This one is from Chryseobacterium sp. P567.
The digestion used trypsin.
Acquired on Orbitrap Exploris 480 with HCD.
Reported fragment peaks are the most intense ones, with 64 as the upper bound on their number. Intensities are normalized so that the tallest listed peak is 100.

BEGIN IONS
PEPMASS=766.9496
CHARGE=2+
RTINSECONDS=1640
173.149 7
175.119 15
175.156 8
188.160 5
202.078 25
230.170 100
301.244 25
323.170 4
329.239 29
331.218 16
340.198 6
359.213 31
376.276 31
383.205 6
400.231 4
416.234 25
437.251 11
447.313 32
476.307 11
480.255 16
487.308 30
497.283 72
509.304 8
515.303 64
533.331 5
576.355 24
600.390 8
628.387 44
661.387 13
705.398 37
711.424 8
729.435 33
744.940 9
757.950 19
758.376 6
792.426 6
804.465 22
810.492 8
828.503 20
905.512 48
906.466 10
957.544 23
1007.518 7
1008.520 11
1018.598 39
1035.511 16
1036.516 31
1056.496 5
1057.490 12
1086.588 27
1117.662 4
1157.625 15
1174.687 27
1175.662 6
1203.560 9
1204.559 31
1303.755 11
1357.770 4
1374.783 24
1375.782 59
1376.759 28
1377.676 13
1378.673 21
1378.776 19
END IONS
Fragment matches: y1 (376.276); y2 (447.313); y3 (576.355); y4 (705.398); y5 (804.465); y6 (905.512); y7 (1018.598); y8 (1117.662); y9 (1174.687); b1 (359.213); b2 (416.234); b3 (515.303); b4 (628.387); b5 (729.435); b6 (828.503); b7 (957.544); b8 (1086.588); b9 (1157.625); b5-H2O (711.424); b6-H2O (810.492); a1 (331.218); a3 (487.308); a4 (600.390); parent-H2O++ (757.950); tag ion (230.170)
Suggested sequence: [TMT6plex]-EGVITVEEAK[TMT6plex]
Assignment confidence: very strong, 99%
Alternatives: none close
Modified residues: a TMT 6/10/11-plex tag on the N-terminus and a TMT 6/10/11-plex tag on K10
Error: -1.1 ppm
Backbone bonds with an ion: 9 of 9
Observed mass: 1531.885 Da